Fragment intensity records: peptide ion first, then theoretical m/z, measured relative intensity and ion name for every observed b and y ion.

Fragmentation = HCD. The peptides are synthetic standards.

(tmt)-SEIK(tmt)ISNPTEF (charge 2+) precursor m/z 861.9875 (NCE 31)
295.129;20 (y2+),
317.202;50 (b1+),
396.177;20 (y3+),
446.245;150 (b2+),
493.229;220 (y4+),
515.339;170 (b5++),
558.855;170 (b6++),
559.329;100 (b3+),
607.272;30 (y5+),
615.877;979 (b7++),
664.403;180 (b8++),
714.927;539 (b9++),
779.448;999 (b10++),
916.587;170 (b4+),
1029.671;140 (b5+),
1116.703;130 (b6+),
1164.646;100 (y8+),
1230.746;410 (b7+),
1277.730;50 (y9+),
1406.773;20 (y10+)

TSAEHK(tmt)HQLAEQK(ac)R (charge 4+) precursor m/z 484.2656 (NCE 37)
175.119;490 (y1+),
189.087;250 (b2+),
345.224;200 (y2+),
473.283;719 (y3+),
510.775;340 (b7++),
515.965;470 (y10+++),
526.286;360 (y8++),
574.804;230 (b8++),
582.658;589 (y12+++),
602.326;649 (y4+),
611.669;979 (y13+++),
631.346;230 (b9++),
673.363;999 (y5+),
704.915;300 (y9++),
786.447;559 (y6+),
914.505;240 (y7+)

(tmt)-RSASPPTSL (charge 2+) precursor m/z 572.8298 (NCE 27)
132.102;60 (y1+),
219.134;380 (y2+),
316.190;50 (b4++),
364.716;130 (b5++),
386.271;40 (b1+),
413.243;260 (b6++),
417.234;60 (y4+),
463.766;679 (b7++),
473.303;30 (b2+),
507.283;999 (b8++),
514.287;599 (y5+),
544.340;50 (b3+),
601.319;40 (y6+),
631.372;340 (b4+),
926.526;110 (b7+),
1013.558;10 (b8+)